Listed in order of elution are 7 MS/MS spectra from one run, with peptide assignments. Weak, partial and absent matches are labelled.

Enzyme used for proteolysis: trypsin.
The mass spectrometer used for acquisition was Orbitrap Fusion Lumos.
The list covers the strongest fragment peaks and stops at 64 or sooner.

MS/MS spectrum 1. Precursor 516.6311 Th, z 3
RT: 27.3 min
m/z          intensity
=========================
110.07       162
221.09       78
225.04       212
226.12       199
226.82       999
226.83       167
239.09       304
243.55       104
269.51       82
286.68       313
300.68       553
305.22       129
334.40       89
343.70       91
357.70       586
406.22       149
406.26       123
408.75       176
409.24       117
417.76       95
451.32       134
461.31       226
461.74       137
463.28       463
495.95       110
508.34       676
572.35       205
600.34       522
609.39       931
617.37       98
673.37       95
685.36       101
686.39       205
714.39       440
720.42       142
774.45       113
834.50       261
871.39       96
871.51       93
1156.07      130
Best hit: (+304.21)-TGHNPQTGK(+304.21) - 0.75; else none of these - 0.25
Fragment assignments: 451.32 is y1, 508.34 is y2, 609.39 is y3, 834.50 is y5, 417.76 is y5^2, 406.26 is b1, 463.28 is b2, 600.34 is b3, 300.68 is b3^2, 714.39 is b4, 357.70 is b4^2, 406.22 is b5^2, 720.42 is y4-NH3, 408.75 is y5-H2O^2, 409.24 is y5-NH3^2, 461.74 is b6-NH3^2, 572.35 is a3, 686.39 is a4, 774.45 is parent^2, 226.12 is int(PQ), 110.07 is immonium H, 305.22 is intact tag

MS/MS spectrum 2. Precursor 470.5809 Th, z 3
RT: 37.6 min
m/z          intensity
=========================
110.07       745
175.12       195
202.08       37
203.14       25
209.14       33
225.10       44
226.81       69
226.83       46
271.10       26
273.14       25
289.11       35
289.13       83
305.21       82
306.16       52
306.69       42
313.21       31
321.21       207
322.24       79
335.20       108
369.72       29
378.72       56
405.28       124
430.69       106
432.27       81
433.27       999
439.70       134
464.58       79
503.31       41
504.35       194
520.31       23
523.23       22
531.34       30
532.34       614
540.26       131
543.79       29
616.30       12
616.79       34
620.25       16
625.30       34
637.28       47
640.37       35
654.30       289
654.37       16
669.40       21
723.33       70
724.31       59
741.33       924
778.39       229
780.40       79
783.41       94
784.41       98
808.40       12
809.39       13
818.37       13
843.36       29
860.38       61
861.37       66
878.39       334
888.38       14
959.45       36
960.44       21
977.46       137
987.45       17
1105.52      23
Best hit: (+304.21)-QVHSNSFMR - 0.99
Molecular formula: C54[13C]7H97N17[15N]2O17S | Calculated mass: 1408.7206 Da | Matched intensity: 80% | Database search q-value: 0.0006
Fragment assignments: 175.12 is y1, 306.16 is y2, 540.26 is y4, 654.30 is y5, 741.33 is y6, 878.39 is y7, 439.70 is y7^2, 977.46 is y8, 433.27 is b1, 532.34 is b2, 669.40 is b3, 335.20 is b3^2, 378.72 is b4^2, 289.13 is y2-NH3, 523.23 is y4-NH3, 637.28 is y5-NH3, 723.33 is y6-H2O, 724.31 is y6-NH3, 860.38 is y7-H2O, 861.37 is y7-NH3, 430.69 is y7-H2O^2, 959.45 is y8-H2O, 960.44 is y8-NH3, 369.72 is b4-H2O^2, 543.79 is b7-H2O^2, 405.28 is a1, 504.35 is a2, 464.58 is parent-H2O^3, 202.08 is int(SN), 225.10 is int(HS), 271.10 is int(SNS-H2O), 289.11 is int(SNS), 110.07 is immonium H, 305.21 is intact tag

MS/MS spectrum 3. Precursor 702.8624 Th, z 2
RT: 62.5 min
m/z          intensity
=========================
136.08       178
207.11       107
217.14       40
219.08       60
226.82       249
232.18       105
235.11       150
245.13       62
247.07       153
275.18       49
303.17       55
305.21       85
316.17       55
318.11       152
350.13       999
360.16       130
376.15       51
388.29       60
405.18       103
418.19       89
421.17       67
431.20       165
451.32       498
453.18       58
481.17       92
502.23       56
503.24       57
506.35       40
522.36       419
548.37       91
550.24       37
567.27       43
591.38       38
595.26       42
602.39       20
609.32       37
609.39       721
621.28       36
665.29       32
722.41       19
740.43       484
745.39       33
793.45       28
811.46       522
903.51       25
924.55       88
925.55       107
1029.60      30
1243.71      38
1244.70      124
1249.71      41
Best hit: YADMLAMSAK(+304.21) - 0.99
Molecular formula: C55[13C]7H102N12[15N]2O18S2 | Calculated mass: 1403.7113 Da | Matched intensity: 76% | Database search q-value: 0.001
Fragment assignments: 451.32 is y1, 522.36 is y2, 609.39 is y3, 740.43 is y4, 811.46 is y5, 924.55 is y6, 235.11 is b2, 350.13 is b3, 481.17 is b4, 665.29 is b6, 591.38 is y3-H2O, 722.41 is y4-H2O, 793.45 is y5-H2O, 207.11 is a2, 453.18 is a4, 217.14 is int(ML-CO), 219.08 is int(MS), 245.13 is int(ML), 247.07 is int(DM), 316.17 is int(MLA), 318.11 is int(ADM), 360.16 is int(DML), 431.20 is int(ADML), 136.08 is immonium Y, 305.21 is intact tag

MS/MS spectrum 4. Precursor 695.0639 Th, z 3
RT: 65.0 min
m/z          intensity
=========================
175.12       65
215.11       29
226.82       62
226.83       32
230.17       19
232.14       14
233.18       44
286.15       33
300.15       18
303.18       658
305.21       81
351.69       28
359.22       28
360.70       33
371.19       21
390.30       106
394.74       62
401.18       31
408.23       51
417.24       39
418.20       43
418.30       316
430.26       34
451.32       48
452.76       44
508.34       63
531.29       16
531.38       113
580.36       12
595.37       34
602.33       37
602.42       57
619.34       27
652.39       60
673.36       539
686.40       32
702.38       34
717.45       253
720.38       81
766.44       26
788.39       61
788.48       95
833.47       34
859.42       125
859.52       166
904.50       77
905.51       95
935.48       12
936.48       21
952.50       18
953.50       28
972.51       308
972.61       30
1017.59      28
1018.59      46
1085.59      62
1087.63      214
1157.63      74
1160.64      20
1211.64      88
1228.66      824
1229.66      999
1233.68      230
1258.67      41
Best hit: (+304.21)-EGQTLAIIGENGSGK(+304.21) picked at isotope +1 - 0.90
Molecular formula: C77[13C]14H154N20[15N]4O30 | Calculated mass: 2081.1614 Da | Matched intensity: 12% | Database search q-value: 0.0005
Fragment assignments: 451.32 is y1, 508.34 is y2, 595.37 is y3, 652.39 is y4, 766.44 is y5, 952.50 is y7, 619.34 is b3, 720.38 is b4, 833.47 is b5, 904.50 is b6, 1017.59 is b7, 935.48 is y7-NH3, 702.38 is b4-H2O, 305.21 is intact tag, 905.51 is b6 isotope, 936.48 is y7-NH3 isotope, 953.50 is y7 isotope, 1018.59 is b7 isotope

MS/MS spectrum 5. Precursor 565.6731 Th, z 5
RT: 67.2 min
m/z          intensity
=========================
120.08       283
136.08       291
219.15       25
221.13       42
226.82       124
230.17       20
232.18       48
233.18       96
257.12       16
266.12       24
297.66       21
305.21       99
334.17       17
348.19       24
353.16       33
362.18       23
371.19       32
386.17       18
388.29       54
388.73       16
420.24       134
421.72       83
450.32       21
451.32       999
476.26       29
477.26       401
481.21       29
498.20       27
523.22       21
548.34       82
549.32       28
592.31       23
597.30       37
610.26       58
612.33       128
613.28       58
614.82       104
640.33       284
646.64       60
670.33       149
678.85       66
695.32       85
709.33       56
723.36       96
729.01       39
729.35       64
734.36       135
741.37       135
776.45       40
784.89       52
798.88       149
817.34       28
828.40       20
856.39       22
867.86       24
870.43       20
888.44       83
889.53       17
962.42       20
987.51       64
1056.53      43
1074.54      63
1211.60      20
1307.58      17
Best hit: (+304.21)-DGYTFVSHQQEVGTGYFDK(+304.21) with a calcium ion in place of two protons (+37.947 Da); the site is not settled - 0.90
Fragment assignments: 451.32 is y1, 613.28 is y13^3, 729.01 is y16^3, 420.24 is b1, 477.26 is b2, 640.33 is b3, 741.37 is b4, 888.44 is b5, 987.51 is b6, 1074.54 is b7, 1211.60 is b8, 670.33 is b9^2, 734.36 is b10^2, 798.88 is b11^2, 723.36 is b4-H2O, 870.43 is b5-H2O, 1056.53 is b7-H2O, 597.30 is b8-H2O^2, 612.33 is a3, 257.12 is int(QQ), 266.12 is int(HQ), 334.17 is int(FVS), 353.16 is int(SHQ), 386.17 is int(QQE), 481.21 is int(SHQQ), 523.22 is int(HQQE), 120.08 is immonium F, 136.08 is immonium Y, 305.21 is intact tag, 729.35 is y16^3 isotope

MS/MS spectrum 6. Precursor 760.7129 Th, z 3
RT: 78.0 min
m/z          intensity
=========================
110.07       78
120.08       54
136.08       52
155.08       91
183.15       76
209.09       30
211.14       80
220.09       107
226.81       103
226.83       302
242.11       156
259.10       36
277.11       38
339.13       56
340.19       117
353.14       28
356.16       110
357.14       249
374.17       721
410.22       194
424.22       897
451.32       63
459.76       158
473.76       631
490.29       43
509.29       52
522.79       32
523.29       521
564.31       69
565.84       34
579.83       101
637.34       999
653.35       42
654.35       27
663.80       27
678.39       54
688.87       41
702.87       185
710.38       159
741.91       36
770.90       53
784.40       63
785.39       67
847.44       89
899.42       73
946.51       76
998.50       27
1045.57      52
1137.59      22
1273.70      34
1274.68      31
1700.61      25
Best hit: (+304.21)-GQYGHVVIDMYPLEPGSN - 0.99
Molecular formula: C96[13C]7H155N23[15N]2O31S | Calculated mass: 2279.1217 Da | Matched intensity: 77% | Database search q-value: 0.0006
Fragment assignments: 220.09 is y2, 277.11 is y3, 374.17 is y4, 490.29 is b2, 653.35 is b3, 710.38 is b4, 847.44 is b5, 424.22 is b5^2, 946.51 is b6, 473.76 is b6^2, 1045.57 is b7, 523.29 is b7^2, 579.83 is b8^2, 637.34 is b9^2, 702.87 is b10^2, 784.40 is b11^2, 259.10 is y3-H2O, 356.16 is y4-H2O, 357.14 is y4-NH3, 155.08 is int(PG), 183.15 is int(PL-CO), 211.14 is int(PL), 242.11 is int(PGS), 340.19 is int(PLE), 110.07 is immonium H, 136.08 is immonium Y

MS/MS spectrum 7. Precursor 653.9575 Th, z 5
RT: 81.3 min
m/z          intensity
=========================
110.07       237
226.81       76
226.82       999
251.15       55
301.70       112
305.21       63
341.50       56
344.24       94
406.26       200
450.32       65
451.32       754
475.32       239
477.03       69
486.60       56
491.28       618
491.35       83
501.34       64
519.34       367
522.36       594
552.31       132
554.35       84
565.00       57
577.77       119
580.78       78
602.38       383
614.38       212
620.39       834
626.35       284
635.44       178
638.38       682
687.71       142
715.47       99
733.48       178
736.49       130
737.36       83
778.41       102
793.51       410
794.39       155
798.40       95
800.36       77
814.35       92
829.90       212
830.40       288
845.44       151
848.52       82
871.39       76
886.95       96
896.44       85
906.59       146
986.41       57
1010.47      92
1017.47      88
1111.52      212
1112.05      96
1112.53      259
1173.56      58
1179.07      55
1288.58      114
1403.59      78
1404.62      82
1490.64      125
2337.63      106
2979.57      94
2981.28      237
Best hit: (+304.21)-TLTIADNGVGM(+15.99)NRDDVIDHLGTIAK(+304.21) picked at isotope +2 - 0.75; else (+304.21)-TLTIADNGVGMNRDDVIDH(+15.99)LGTIAK(+304.21) picked at isotope +2 - 0.10; else none of these - 0.15
The peaks do not settle the modification site.
Fragment assignments for the first candidate: 451.32 is y1, 522.36 is y2, 635.44 is y3, 736.49 is y4, 793.51 is y5, 906.59 is y6, 406.26 is b1, 519.34 is b2, 620.39 is b3, 733.48 is b4, 501.34 is b2-H2O, 602.38 is b3-H2O, 715.47 is b4-H2O, 491.35 is a2, 110.07 is immonium H, 305.21 is intact tag